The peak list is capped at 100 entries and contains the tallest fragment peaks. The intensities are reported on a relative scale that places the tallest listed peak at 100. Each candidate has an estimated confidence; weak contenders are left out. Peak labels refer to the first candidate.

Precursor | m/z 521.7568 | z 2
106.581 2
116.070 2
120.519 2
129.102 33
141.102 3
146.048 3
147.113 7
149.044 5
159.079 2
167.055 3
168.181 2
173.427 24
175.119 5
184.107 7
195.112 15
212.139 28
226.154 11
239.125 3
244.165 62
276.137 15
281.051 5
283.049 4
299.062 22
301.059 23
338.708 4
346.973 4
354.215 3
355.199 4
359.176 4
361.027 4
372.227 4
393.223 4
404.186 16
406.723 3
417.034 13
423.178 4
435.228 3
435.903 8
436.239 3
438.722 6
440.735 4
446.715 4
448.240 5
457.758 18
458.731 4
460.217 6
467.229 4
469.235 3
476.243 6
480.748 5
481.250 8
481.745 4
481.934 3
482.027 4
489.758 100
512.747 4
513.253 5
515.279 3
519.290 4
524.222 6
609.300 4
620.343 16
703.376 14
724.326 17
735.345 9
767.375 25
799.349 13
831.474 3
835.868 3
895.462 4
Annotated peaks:
* 129.102 = y1-18
* 147.113 = y1
* 212.139 = b2-64
* 226.154 = y2-18
* 244.165 = y2
* 276.137 = b2
* 354.215 = y3-18
* 355.199 = y3-17
* 359.176 = b3-64
* 372.227 = y3
* 423.178 = b3
* 448.240 = y7(2+)
* 489.758 = precursor-64(2+)
* 512.747 = precursor-18(2+)
* 519.290 = y4
* 524.222 = b4
* 620.343 = y5
* 703.376 = y6-64
* 735.345 = b6-64
* 767.375 = y6
* 799.349 = b6
* 831.474 = y7-64
* 895.462 = y7
Candidates, best first:
  M[+15.9949]KM[+15.9949]TFQPK, confident, 99%
Calculated mass: 1041.4987 Da; Mass error: +0.3 ppm; Backbone bonds with an ion: 7 of 7; Measured neutral mass: 1041.499 Da

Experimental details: Proteolysis was carried out with trypsin. Which instrument? Orbitrap Fusion.